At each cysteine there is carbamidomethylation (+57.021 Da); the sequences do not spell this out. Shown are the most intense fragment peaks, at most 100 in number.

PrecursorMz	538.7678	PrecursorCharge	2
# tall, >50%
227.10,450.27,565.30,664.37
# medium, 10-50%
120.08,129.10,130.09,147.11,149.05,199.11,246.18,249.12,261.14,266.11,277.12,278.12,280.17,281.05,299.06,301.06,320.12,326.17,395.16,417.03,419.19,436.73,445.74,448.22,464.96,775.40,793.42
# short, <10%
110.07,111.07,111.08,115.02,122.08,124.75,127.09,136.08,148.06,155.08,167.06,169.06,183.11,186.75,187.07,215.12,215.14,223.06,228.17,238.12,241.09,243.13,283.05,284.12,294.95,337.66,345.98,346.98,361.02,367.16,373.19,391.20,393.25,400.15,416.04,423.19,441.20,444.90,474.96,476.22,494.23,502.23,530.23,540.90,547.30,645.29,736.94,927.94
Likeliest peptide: EGPEVDGFVK
Assignment confidence: 0.99
Molecular formula: C48H73N11O17
Backbone bonds with an ion: 8 of 9
Protein: Secretagogin (SCGN, O76038)
Protein positions: 218-227
Taxon: Homo sapiens
Precursor neutral mass: 1075.521 Da
Order taken from the database: E1-G2
Assigned peaks:
ion	m/z
immonium F	120.08
internal GP-CO	127.09
y1-H2O	129.10
y1-NH3	130.09
y1	147.11
internal GP	155.08
b2-H2O	169.06
b2	187.07
internal PE-CO	199.11
internal PE	227.10
y2-H2O	228.17
y2	246.18
b3-H2O	266.11
b3	284.12
internal DGF	320.12
internal PEV	326.17
y3	393.25
b4-H2O	395.16
internal VDGF	419.19
y8-H2O²⁺	436.73
internal PEVD	441.20
y8²⁺	445.74
y4	450.27
b5-H2O	494.23
y5	565.30
internal PEVDGF	645.29
y6	664.37
y7-H2O	775.40
y7	793.42

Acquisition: This sample is of Homo sapiens origin. Precursor fragmentation: HCD.